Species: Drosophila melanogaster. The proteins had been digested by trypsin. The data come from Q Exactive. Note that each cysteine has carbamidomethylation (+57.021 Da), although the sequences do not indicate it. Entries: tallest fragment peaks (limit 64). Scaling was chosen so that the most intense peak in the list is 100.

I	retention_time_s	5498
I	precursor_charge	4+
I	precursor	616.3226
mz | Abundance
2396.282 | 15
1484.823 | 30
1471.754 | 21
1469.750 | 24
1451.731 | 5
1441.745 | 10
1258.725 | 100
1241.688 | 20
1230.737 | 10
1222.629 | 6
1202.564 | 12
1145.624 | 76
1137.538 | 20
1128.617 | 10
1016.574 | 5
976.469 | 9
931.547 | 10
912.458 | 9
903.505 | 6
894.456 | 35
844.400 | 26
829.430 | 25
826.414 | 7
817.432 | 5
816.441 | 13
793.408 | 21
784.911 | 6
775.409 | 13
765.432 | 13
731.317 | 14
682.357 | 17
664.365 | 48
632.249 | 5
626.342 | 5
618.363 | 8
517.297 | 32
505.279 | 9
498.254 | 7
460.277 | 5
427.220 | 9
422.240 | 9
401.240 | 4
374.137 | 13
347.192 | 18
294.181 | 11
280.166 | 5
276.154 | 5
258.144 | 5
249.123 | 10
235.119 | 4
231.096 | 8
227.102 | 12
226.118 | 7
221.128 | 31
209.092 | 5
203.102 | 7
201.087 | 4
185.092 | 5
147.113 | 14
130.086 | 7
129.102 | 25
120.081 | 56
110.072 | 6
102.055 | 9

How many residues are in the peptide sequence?
It contains 22 residues.

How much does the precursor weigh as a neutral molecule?
That works out to 2461.261 Da: (m/z − 1.00728) × 4.

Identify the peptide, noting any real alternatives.
TFMDHVLKPSIEAVTEFGLAEK
Confidence: 99%
Alternatives: none in contention

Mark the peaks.
102.055	imm. E
110.072	imm. H
120.081	imm. F
129.102	y1-H2O
130.086	y1-NH3
147.113	y1
221.128	a2
249.123	b2
258.144	y2-H2O
276.154	y2
347.192	y3
427.220	int(PSIE)
460.277	y4
498.254	int(PSIEA)
517.297	y5
632.249	b5
664.365	y6
731.317	b6
784.911	b14²⁺
793.408	y7
844.400	b7
894.456	y8
1441.745	a13
1451.731	b13-H2O
1469.750	b13
Another precursor seems to contribute: NKKPHLNVVDLPEM[Oxidation]FLM[Oxidation]GAFK, 4+, precursor 615.82. Ions: y2 294.181, y4 422.240, y6 682.357, y7 829.430, b8 931.547, y8 976.469, y10 1202.564, b11 1258.725, b13 1484.823